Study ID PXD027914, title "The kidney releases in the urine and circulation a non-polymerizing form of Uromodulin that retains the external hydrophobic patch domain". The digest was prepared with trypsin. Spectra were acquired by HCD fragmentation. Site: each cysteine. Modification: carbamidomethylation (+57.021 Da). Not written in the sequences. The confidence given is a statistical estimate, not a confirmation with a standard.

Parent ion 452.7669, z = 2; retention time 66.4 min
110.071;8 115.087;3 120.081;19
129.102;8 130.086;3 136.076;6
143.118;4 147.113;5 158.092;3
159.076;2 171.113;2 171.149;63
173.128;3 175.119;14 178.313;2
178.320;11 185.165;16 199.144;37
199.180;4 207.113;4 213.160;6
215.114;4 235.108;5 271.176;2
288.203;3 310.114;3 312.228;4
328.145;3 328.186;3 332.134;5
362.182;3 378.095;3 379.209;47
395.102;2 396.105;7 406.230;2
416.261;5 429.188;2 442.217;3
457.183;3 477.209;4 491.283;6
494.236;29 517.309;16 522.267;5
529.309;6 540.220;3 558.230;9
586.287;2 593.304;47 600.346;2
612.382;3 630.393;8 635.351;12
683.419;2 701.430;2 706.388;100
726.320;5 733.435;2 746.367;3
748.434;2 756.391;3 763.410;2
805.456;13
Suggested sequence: VVIVDFGR (confidence 0.99)
PTMs: none
Elemental formula: C42H69N11O11
Monoisotopic mass: 903.5178 Da
Mass error: +1.6 ppm
Matched intensity: 67%
Bond coverage: 6 of 7
Order not fixed by the main ion series: F6-G7
Ions assigned: 120.081 (Imm-F) | 158.092 (y1-17) | 171.149 (a2) | 175.119 (y1) | 185.165 (VI-28 internal) | 199.144 (b2) | 213.160 (VI internal) | 215.114 (y2-17) | 312.228 (b3) | 328.186 (IVD internal) | 362.182 (y3-17) | 379.209 (y3) | 477.209 (y4-17) | 494.236 (y4) | 593.304 (y5) | 706.388 (y6) | 805.456 (y7)